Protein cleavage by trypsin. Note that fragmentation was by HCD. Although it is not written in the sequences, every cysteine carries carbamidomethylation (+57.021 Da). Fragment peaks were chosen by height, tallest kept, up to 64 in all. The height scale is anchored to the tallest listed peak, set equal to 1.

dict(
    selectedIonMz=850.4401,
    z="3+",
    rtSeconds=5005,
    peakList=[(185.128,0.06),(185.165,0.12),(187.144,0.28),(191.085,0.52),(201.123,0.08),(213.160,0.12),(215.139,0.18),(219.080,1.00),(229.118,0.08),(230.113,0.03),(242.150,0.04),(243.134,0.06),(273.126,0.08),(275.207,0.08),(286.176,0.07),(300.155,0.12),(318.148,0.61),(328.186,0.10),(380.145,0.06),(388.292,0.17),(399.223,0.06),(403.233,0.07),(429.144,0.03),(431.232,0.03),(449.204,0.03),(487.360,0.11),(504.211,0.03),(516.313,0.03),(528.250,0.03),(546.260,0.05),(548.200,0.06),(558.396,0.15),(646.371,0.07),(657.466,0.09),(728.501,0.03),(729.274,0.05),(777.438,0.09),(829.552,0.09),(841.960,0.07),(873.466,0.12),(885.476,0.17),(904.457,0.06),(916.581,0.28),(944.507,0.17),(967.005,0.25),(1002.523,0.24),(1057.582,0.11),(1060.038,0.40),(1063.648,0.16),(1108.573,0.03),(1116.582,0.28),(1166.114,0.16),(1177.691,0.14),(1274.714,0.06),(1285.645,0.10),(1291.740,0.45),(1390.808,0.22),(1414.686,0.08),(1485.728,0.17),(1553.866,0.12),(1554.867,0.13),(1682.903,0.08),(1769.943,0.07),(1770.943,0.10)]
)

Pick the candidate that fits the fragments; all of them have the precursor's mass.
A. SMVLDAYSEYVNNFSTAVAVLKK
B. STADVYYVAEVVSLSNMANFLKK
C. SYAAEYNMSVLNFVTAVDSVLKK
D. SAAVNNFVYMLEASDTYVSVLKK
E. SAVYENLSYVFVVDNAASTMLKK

A, SMVLDAYSEYVNNFSTAVAVLKK. How many b and y ions does each candidate match? 28 for A, 2 for B, 3 for C, 4 for D and 2 for E.

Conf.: confident
Peak identities:
- 275.207: y2
- 388.292: y3
- 487.360: y4
- 558.396: y5
- 657.466: y6
- 728.501: y7
- 829.552: y8
- 916.581: y9
- 1063.648: y10
- 1177.691: y11
- 1291.740: y12
- 646.371: y12^2+
- 1390.808: y13
- 1553.866: y14
- 777.438: y14^2+
- 1682.903: y15
- 841.960: y15^2+
- 1769.943: y16
- 885.476: y16^2+
- 967.005: y17^2+
- 1002.523: y18^2+
- 1060.038: y19^2+
- 1116.582: y20^2+
- 1166.114: y21^2+
- 219.080: b2
- 318.148: b3
- 431.232: b4
- 546.260: b5
- 1274.714: y12-17
- 528.250: b5-18
- 191.085: a2
- 185.165: internal VL-28
- 201.123: internal LD-28
- 213.160: internal VL
- 229.118: internal LD
- 242.150: internal AVA
- 300.155: internal LDA
- 328.186: internal VLD
- 380.145: internal YSE
- 399.223: internal VLDA
- 1554.867: y14 iso1
- 1770.943: y16 iso1